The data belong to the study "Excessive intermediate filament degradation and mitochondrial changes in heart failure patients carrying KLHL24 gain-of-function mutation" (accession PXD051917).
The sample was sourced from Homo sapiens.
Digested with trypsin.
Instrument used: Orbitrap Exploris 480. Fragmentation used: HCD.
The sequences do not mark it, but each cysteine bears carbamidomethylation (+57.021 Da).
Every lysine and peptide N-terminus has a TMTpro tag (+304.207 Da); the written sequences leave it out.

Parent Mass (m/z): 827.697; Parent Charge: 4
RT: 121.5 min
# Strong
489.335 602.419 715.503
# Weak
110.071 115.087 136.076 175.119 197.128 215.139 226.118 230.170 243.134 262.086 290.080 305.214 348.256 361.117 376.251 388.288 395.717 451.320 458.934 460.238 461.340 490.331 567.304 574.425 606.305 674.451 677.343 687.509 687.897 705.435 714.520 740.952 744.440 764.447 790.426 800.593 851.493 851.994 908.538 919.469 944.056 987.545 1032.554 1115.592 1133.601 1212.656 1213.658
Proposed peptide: EGDALELTCEAIGKPQPVMVTWVR, fairly high
Mods: only the fixed ones | Chemical formula: C134[13C]14H241N33[15N]4O43S2 | Monoisotopic mass: 3306.7602 Da | Intensity explained: 20% | Cleavages seen: 10 of 23 | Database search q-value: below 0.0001 | Protein match: Cell adhesion molecule 1 (CADM1, Q9BY67) | Location: 259-282 | Species: Homo sapiens | Order not fixed by the main ion series: E1-D3, C9-I12, G13-K14, P15-Q16, P17-V23
Annotation:
919.469  b6
677.343  b4
1213.658  y10 isotope
1212.656  y10
790.426  b5
305.214  cleaved tag
987.545  y8
606.305  b3
851.994  y12 2+ isotope
1032.554  b7
175.119  y1
851.493  y12 2+
1133.601  b8